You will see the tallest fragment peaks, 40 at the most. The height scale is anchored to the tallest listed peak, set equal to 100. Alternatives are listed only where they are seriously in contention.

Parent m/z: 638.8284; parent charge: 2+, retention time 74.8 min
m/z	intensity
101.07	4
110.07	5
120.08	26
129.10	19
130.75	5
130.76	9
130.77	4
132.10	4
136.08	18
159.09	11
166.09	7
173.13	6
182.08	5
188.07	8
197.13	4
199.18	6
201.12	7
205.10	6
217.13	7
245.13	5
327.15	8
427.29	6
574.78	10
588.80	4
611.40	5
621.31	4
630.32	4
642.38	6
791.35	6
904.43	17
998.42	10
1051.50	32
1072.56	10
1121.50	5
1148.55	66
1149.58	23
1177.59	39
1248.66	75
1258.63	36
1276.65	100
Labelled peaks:
120.08,Imm-F
159.09,Imm-W
205.10,y1
574.78,y8^2
630.32,parent-NH3^2
791.35,y5
904.43,y6
1051.50,y7
1072.56,b8
1148.55,y8
1276.65,parent
Leading candidate: KPFIDREWW (confidence 0.99)
Elemental formula: C63H85N15O14
Intensity explained: 46%
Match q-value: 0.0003
Protein: Helicase-like transcription factor (HLTF, Q14527)
Position in protein: 606-614

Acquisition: Taxon: Homo sapiens. Sample preparation did not include digestion with a protease. The instrument was Q Exactive HF.